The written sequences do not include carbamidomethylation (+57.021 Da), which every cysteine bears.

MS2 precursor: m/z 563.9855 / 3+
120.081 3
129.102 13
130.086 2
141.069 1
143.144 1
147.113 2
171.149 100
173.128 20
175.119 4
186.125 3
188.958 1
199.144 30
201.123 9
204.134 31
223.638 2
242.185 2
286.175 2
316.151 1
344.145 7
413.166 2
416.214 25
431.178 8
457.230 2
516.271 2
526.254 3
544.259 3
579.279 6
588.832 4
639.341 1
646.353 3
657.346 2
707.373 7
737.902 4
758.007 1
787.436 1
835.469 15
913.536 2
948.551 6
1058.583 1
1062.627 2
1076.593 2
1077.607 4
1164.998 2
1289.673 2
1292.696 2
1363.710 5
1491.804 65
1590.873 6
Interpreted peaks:
147.113  y1
204.134  y2
416.214  y4
579.279  y5
707.373  y6
835.469  y7
948.551  y8
588.832  y10++
646.353  y11++
1491.804  y13
1590.873  y14
199.144  b2
286.175  b3
129.102  y1-H2O
130.086  y1-NH3
186.125  y2-H2O
171.149  a2
173.128  internal SL-CO
201.123  internal SL
242.185  internal IK
316.151  internal SLD
344.145  internal LDD
431.178  internal SLDD
457.230  internal LDDL
Plausible peptides:
- VVSLDDLIKKYPDGK	0.99
Mods: none
Calculated monoisotopic mass: 1688.9349 Da
Precursor mass error: -0.1 ppm
Share of listed intensity explained: 88%
From protein: 50S ribosomal protein L18e (rpl18e, A0A060HBP6)

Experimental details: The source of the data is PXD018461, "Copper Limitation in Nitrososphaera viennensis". Material from Nitrososphaera viennensis EN76 was analysed. Experimental condition: strain: EN76; material: cells; treatment: copper limitation (TETA chelator); time: 13 days; extract: TRIzol protein extract. Cleaved with trypsin. The instrument was Q Exactive Plus. Fragment peaks have been charge-reduced to 1+ wherever their charge could be determined.